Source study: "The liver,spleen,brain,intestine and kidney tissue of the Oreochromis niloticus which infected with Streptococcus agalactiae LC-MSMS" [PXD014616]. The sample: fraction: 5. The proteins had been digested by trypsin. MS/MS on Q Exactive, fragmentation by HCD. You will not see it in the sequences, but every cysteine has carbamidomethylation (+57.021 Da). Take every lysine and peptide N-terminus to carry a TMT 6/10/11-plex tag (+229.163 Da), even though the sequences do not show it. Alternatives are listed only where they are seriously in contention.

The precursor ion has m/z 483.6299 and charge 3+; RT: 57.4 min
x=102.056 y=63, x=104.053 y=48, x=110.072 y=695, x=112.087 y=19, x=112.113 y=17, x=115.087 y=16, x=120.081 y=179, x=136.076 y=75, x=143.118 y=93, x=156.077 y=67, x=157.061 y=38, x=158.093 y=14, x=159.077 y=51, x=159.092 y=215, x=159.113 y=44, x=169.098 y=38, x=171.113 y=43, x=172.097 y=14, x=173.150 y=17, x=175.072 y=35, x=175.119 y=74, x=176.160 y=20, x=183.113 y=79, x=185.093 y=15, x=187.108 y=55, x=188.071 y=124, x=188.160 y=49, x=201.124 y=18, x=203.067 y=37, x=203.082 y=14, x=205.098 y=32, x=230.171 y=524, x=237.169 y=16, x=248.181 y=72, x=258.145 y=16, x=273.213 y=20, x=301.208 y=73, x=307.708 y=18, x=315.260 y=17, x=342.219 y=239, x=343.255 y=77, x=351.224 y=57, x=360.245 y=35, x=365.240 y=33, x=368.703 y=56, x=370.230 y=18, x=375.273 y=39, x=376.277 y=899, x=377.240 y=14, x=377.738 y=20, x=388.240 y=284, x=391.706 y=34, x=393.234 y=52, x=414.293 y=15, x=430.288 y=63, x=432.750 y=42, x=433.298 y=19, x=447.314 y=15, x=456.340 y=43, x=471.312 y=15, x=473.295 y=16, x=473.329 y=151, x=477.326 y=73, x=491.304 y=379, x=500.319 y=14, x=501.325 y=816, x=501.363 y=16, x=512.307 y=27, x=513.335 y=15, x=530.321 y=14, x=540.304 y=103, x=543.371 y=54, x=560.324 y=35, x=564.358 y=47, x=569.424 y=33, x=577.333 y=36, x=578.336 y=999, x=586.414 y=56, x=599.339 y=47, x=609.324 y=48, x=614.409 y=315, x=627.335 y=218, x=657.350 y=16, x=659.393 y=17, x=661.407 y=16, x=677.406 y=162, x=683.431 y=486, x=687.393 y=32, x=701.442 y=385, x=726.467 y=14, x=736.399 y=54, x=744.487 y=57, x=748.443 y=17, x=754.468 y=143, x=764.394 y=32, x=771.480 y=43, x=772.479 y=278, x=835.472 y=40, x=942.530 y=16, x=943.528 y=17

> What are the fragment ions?
143.118 -> internal-AV-CO, 159.077 -> internal-SA, 159.113 -> internal-VS-CO, 169.098 -> internal-VS-H2O, 171.113 -> internal-AV, 175.072 -> internal-SD-CO, 183.113 -> internal-SL-H2O, 187.108 -> internal-VS, 201.124 -> internal-SL, 203.067 -> internal-SD, 230.171 -> cleaved tag, 258.145 -> internal-SAV, 273.213 -> a1, 301.208 -> b1, 360.245 -> a2, 370.230 -> b2-H2O, 376.277 -> y1, 388.240 -> b2, 473.295 -> y2-H2O, 473.329 -> a3, 491.304 -> y2, 501.325 -> b3, 560.324 -> y3-H2O, 578.336 -> y3, 586.414 -> a4, 614.409 -> b4, 659.393 -> y4-H2O, 677.406 -> y4, 683.431 -> b5-H2O, 701.442 -> b5, 744.487 -> a6, 748.443 -> y5, 754.468 -> b6-H2O, 772.479 -> b6, 835.472 -> y6

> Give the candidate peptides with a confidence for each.
* ASLISAVSDK	0.99